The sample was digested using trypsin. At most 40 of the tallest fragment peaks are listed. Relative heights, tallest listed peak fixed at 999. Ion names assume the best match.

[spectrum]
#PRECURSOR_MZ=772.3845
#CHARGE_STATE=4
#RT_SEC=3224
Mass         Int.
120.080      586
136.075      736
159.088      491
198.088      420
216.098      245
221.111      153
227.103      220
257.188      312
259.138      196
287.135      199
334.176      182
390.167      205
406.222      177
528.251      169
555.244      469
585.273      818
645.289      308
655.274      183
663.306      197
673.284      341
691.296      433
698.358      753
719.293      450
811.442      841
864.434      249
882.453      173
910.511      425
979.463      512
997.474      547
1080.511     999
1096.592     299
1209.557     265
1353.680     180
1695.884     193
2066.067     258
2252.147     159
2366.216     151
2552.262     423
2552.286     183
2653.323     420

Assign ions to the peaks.
imm F (120.080) | b3-H2O (198.088) | b3 (216.098) | a4 (259.138) | b4 (287.135) | y7^2 (406.222) | y4 (528.251) | y5 (585.273) | y6 (698.358) | y7 (811.442) | y8 (910.511) | y9 (1096.592) | y12 (1353.680) | y15 (1695.884) | y18 (2066.067) | y20 (2252.147) | y21 (2366.216) | y23 (2552.262) | y24 (2653.323)

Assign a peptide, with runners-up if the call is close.
ASGAFTGENSVEQIKDVGAEWVILGHSER
Confidence in the match: 0.99
Competing matches: none close

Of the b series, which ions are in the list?
b3 and b4.